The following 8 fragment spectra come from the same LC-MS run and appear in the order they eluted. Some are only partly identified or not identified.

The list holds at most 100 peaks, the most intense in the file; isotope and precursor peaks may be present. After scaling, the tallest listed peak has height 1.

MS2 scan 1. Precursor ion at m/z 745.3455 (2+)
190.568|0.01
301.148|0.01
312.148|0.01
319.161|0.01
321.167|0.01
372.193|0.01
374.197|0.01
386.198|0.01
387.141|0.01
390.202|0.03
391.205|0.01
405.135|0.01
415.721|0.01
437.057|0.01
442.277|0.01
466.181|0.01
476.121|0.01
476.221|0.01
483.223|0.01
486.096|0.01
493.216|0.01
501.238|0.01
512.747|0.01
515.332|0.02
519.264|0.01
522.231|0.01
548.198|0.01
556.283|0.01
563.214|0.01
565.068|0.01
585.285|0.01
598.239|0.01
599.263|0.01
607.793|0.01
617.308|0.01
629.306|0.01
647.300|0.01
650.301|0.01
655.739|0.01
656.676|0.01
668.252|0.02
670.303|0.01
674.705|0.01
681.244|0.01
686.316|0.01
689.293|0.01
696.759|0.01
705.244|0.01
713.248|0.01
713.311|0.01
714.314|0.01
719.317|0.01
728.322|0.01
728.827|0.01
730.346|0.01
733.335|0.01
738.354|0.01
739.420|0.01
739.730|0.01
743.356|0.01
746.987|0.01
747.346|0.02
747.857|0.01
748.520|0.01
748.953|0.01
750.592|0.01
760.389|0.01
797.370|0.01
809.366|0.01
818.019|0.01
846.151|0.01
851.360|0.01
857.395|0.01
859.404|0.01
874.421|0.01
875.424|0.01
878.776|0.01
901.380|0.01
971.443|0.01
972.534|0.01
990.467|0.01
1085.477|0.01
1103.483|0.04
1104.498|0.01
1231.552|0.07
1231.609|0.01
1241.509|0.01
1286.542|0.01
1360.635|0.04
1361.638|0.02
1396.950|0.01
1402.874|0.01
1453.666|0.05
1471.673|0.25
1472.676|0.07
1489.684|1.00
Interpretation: EEKNDNLQEADGK
Match confidence: 90%
Molecular formula: C59H96N18O27; Termini: one end was not made by the enzyme
Explained peaks:
319.161,y3
390.202,y4
647.300,y6
760.389,y7
874.421,y8
1103.483,y10
1231.609,y11
1360.635,y12
501.238,b4
971.443,b8
1286.542,b11
301.148,y3-18
372.193,y4-18
743.356,y7-17
857.395,y8-17
1085.477,y10-18
607.793,y11-17^2
483.223,b4-18
598.239,b5-18
391.205,y4 13C
875.424,y8 13C
1361.638,y12 13C

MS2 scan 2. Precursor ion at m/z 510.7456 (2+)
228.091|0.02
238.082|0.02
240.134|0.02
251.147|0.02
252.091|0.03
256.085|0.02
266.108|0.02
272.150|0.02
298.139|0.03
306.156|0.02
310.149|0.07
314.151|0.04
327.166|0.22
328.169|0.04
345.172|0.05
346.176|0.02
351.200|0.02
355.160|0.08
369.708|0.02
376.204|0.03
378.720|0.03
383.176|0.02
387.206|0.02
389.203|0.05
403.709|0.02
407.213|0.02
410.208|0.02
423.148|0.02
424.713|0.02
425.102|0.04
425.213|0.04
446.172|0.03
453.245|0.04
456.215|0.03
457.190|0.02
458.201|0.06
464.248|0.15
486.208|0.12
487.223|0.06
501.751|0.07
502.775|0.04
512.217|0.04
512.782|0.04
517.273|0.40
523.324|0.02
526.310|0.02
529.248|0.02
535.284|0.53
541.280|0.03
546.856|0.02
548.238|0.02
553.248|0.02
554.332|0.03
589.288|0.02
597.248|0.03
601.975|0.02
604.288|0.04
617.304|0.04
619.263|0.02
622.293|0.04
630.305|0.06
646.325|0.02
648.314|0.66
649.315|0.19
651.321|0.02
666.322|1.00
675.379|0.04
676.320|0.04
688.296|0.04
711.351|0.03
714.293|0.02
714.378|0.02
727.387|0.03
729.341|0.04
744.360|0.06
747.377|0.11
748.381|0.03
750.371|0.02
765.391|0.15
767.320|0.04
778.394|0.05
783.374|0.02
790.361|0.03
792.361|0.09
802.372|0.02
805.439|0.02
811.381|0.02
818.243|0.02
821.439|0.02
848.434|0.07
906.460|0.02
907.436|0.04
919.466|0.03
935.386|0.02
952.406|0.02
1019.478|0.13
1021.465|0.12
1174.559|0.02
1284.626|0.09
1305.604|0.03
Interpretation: GDT(-18.01)VMATSTR
Match confidence: 85%
Other candidates: GD(-18.01)TVMATSTR (5%)
The fragments leave the site open.
Molecular formula: C40H69N13O16S
Explained peaks under the best match:
464.248,y4
535.284,y5
666.322,y6
765.391,y7
848.434,y8
424.713,y8^2
355.160,b4
486.208,b5
517.273,y5-18
648.314,y6-18
747.377,y7-18
238.082,b3-18
327.166,a4
298.139,internal-DT(-18.01)V
314.151,internal-T(-18.01)VM
328.169,a4 13C
649.315,y6-18 13C
748.381,y7-18 13C

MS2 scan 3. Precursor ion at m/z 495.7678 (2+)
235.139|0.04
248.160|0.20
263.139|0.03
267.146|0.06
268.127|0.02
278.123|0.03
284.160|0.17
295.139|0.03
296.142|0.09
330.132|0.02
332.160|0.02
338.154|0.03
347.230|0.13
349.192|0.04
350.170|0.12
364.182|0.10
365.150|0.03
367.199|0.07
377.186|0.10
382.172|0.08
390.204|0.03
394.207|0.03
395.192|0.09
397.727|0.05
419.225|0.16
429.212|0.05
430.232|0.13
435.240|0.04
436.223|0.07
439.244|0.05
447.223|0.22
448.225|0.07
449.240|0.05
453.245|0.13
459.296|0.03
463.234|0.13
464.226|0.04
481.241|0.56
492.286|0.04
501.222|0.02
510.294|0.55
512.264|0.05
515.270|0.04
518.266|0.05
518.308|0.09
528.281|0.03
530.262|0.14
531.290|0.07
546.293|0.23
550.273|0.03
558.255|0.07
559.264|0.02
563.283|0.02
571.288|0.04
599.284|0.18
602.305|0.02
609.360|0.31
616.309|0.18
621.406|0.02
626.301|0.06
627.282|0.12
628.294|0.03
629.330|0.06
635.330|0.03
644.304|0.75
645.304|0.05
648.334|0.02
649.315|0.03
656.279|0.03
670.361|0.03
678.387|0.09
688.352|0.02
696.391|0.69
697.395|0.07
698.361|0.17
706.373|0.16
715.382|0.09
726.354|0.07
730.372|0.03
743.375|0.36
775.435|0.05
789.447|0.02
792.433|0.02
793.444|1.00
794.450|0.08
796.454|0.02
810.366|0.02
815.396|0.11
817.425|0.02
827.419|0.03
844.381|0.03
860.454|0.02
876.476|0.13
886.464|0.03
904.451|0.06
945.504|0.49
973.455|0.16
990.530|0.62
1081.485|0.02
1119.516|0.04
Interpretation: NT(-18.01)PSVYVTK
Match confidence: 90%
Molecular formula: C45H71N11O14
Explained peaks:
248.160,y2
347.230,y3
510.294,y4
609.360,y5
696.391,y6
793.444,y7
876.476,y8
295.139,b3
382.172,b4
481.241,b5
644.304,b6
743.375,b7
492.286,y4-18
678.387,y6-18
775.435,y7-18
430.232,y8-17^2
365.150,b4-17
463.234,b5-18
627.282,b6-17
726.354,b7-17
267.146,a3
453.245,a5
616.309,a6
715.382,a7
990.530,parent
263.139,internal-VY
268.127,internal-T(-18.01)PS
284.160,internal-PSV
332.160,internal-SVY-18
350.170,internal-SVY
367.199,internal-T(-18.01)PSV
447.223,internal-PSVY
449.240,internal-SVYV
546.293,internal-PSVYV
448.225,internal-PSVY 13C
645.304,b6 13C
697.395,y6 13C
794.450,y7 13C

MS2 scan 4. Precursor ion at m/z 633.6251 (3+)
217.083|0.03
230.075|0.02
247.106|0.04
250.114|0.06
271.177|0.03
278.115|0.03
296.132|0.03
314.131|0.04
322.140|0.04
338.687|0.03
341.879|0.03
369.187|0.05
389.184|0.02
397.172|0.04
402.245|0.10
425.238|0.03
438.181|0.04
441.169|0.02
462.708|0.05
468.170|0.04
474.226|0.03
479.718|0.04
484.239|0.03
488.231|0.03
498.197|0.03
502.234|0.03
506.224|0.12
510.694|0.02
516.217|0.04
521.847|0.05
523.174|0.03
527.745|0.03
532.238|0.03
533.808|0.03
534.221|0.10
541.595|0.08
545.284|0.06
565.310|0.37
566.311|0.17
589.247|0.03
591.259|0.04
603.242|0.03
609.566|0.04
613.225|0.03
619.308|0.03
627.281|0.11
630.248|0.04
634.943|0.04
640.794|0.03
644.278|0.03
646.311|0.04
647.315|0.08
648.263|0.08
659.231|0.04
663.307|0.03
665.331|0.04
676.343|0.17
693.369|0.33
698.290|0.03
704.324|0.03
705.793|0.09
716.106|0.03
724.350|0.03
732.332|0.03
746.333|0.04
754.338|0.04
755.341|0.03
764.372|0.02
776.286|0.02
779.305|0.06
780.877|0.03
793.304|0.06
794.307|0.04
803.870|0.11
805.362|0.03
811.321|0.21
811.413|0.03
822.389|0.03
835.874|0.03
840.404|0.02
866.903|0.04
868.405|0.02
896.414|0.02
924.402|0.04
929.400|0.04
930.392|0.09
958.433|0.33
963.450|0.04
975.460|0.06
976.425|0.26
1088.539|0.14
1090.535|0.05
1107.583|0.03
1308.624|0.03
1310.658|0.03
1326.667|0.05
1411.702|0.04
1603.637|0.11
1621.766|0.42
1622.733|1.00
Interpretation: YNPDTGYLNGE(-18.01)QYNIR
Match confidence: 85%
Other candidates: another sequence or form (15%)
Molecular formula: C84H119N23O28; From protein: TonB-dependent Receptor Plug Domain (SAMN05444388_10978, A0A1M5S0F2)
Explained peaks:
402.245,y3
565.310,y4
693.369,y5
975.460,y8
488.231,y8^2
1088.539,y9
1308.624,y11
1621.766,y14
868.405,y15^2
278.115,b2
648.263,b6
811.321,b7
924.402,b8
271.177,y2-17
676.343,y5-17
958.433,y8-17
479.718,y8-17^2
646.311,y11-17^2
754.338,y13-17^2
630.248,b6-18
793.304,b7-18
250.114,a2
896.414,a8
322.140,internal-TGY
534.221,internal-PDTGY
566.311,y4 13C
794.307,b7-18 13C

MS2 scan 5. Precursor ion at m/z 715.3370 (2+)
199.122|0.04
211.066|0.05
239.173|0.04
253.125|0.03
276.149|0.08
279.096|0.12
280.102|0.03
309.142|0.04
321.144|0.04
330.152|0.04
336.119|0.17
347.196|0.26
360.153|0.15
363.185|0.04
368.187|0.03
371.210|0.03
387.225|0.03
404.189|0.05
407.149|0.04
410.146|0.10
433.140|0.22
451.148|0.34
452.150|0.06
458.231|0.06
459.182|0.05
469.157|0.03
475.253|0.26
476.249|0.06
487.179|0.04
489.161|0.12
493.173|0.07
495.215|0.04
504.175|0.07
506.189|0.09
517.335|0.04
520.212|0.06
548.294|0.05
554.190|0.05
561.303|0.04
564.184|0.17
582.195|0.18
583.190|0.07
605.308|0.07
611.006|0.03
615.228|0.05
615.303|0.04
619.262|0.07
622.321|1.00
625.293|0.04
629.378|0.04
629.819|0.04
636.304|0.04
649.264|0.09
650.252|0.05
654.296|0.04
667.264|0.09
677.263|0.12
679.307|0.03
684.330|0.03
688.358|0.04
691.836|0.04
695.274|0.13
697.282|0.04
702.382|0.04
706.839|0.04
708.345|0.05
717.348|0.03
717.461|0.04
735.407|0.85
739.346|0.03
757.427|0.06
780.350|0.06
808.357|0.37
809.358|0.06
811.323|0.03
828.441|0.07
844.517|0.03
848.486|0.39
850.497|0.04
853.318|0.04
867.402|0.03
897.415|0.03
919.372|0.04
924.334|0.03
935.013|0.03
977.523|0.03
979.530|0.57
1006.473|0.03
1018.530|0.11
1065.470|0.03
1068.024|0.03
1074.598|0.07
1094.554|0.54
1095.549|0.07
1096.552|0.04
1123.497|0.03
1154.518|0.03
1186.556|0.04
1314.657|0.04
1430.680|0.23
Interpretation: N(+0.98)GYDMLIFQAEK
Match confidence: 99%
Molecular formula: C64H96N14O21S; From protein: Shikimate dehydrogenase (SAMN05444388_105337, A0A1M5PDT7)
Explained peaks:
347.196,y3
475.253,y4
622.321,y5
735.407,y6
848.486,y7
979.530,y8
1094.554,y9
1314.657,y11
336.119,b3
451.148,b4
582.195,b5
695.274,b6
808.357,b7
1154.518,b10
458.231,y4-17
433.140,b4-18
564.184,b5-18
677.263,b6-18
1065.470,b9-18
554.190,a5
279.096,internal-YD
280.102,internal-YD 13C
452.150,b4 13C
809.358,b7 13C
1095.549,y9 13C
1096.552,y9 13C2

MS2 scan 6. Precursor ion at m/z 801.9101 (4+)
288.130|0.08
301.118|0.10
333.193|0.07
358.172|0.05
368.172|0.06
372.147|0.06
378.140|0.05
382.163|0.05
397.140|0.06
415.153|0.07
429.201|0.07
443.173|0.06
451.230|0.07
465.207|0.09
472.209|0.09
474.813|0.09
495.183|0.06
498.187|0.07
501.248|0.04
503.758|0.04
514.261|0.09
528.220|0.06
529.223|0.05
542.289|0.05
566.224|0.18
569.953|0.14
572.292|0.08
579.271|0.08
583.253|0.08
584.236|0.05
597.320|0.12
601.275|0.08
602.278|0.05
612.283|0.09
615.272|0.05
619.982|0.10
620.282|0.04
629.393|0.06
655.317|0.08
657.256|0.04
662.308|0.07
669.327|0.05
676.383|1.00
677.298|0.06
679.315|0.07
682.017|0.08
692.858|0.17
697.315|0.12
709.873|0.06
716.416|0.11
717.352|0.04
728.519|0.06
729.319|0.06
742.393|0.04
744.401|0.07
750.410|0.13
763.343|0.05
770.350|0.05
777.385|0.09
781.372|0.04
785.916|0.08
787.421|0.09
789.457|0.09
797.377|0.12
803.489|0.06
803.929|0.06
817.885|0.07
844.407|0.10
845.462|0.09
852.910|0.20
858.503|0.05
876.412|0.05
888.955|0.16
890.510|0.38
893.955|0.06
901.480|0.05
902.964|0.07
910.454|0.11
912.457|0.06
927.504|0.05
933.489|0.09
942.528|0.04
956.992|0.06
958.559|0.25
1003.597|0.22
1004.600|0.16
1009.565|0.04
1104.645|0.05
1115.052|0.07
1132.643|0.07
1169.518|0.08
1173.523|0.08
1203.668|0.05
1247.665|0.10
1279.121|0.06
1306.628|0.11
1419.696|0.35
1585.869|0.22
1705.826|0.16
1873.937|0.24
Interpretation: not identified

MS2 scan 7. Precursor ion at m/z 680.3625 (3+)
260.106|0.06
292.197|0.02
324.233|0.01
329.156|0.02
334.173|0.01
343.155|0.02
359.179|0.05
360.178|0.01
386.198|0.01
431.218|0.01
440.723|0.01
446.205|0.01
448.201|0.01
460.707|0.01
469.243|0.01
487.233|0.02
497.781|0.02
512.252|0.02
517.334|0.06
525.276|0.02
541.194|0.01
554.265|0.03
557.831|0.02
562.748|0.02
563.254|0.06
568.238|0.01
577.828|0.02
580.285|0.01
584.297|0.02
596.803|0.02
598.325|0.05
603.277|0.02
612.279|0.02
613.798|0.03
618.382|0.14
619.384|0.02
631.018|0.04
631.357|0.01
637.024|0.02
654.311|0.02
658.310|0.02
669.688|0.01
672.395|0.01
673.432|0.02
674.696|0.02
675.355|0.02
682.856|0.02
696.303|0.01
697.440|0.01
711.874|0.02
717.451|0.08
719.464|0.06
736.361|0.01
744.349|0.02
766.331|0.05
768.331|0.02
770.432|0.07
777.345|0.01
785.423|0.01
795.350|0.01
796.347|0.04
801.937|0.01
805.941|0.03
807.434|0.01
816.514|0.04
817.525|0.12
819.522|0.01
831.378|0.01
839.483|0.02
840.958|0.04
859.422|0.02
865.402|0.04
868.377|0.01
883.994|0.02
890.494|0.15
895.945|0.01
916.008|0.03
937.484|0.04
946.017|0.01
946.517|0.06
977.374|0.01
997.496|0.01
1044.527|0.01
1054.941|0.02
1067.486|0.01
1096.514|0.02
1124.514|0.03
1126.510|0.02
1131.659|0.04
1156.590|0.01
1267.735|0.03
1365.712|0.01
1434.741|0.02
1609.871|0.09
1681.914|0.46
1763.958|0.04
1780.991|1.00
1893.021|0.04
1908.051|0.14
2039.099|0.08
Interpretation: no peptide assigned

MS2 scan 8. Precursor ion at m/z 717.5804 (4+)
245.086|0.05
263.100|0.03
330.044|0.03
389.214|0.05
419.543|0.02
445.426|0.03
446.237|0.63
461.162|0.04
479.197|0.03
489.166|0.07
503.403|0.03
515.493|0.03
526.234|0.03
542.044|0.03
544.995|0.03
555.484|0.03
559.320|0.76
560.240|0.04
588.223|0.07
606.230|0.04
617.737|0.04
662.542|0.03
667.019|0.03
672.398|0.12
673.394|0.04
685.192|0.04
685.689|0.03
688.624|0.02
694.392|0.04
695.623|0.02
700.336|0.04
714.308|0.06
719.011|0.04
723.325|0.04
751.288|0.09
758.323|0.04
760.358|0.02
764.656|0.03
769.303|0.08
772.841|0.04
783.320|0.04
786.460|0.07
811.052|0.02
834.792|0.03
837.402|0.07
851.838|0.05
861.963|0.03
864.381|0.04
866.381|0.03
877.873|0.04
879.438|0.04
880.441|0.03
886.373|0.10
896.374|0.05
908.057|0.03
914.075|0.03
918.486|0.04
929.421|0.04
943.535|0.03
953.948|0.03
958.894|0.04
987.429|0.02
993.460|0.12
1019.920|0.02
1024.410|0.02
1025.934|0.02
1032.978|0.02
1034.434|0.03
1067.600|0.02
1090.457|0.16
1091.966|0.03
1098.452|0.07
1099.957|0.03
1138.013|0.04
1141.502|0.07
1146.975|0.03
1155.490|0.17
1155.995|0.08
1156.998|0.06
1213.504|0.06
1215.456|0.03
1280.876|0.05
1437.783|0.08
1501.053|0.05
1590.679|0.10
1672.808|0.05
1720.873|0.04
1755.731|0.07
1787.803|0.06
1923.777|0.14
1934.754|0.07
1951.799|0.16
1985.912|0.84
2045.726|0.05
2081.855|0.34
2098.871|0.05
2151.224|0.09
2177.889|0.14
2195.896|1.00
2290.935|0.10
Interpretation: EDDFVYLPTDPLASTSYENILGGNAK with a calcium ion in place of two protons (+37.947 Da) (unlocalised)
Match confidence: 40%
Other candidates: another sequence or form (60%)
Explained peaks:
389.214,y4
446.237,y5
559.320,y6
672.398,y7
1787.803,y17
1985.912,y19
993.460,y19^2
769.303,b6
2081.855,b18
2195.896,b19
489.166,b4-18
751.288,b6-18
864.381,b7-18
2177.889,b19-18
263.100,internal-DF

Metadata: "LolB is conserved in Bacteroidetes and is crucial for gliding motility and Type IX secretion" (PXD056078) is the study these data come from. The sample analysed here came from Flavobacterium johnsoniae. The peptides come from proteins digested with trypsin. Data were collected on timsTOF Pro.